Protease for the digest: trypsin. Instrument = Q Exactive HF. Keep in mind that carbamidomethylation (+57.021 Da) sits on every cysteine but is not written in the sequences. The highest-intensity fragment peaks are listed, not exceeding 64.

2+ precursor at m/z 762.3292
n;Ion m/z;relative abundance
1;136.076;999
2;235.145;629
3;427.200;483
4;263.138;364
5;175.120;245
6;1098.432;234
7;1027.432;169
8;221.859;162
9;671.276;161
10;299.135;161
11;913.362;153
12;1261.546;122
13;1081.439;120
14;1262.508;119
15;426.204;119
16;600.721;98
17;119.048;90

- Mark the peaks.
  175.120 y1 +R, 427.200 y3 +HD, 671.276 y5 +ED, 913.362 y7 +NQ, 1027.432 y8 +N, 263.138 b2 +VY, 426.204 b3 +Y, 1081.439 y9-NH3, 235.145 a2, 136.076 imm. Y

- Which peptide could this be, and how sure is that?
  VYYANNQEDHDR - 99%